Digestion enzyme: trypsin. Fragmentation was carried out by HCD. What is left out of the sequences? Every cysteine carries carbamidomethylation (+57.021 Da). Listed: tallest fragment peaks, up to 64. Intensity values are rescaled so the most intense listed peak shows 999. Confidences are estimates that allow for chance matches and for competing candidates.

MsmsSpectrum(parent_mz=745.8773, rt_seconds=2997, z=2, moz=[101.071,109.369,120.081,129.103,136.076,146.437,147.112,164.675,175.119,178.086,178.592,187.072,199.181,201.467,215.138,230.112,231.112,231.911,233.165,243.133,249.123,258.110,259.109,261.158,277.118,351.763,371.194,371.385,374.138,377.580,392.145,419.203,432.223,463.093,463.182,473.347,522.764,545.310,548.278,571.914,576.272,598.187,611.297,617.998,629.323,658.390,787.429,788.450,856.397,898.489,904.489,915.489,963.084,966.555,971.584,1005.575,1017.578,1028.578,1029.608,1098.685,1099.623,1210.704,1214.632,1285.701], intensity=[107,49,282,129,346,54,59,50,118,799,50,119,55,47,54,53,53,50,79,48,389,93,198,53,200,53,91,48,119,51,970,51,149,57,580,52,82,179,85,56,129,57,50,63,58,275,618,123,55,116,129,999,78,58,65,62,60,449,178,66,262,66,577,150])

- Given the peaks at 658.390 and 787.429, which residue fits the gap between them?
  Peak-to-peak difference 129.039; matches glutamate (E), residue mass 129.043.

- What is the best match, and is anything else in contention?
  (ac)-YADALQEIIQER
P(correct): 99%

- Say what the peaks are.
  m/z 175.119: y1
m/z 432.223: y3
m/z 545.310: y4
m/z 658.390: y5
m/z 787.429: y6
m/z 915.489: y7
m/z 1028.578: y8
m/z 1099.623: y9
m/z 1214.632: y10
m/z 277.118: b2
m/z 392.145: b3
m/z 463.182: b4
m/z 576.272: b5
m/z 259.109: b2-H2O
m/z 374.138: b3-H2O
m/z 178.086: a1
m/z 249.123: a2
m/z 187.072: internal AD
m/z 215.138: internal EI-CO
m/z 230.112: internal QE-CO
m/z 243.133: internal EI
m/z 258.110: internal QE
m/z 371.194: internal LQE
m/z 101.071: imm Q
m/z 136.076: imm Y

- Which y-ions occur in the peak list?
  y1, y3, y4, y5, y6, y7, y8, y9 and y10.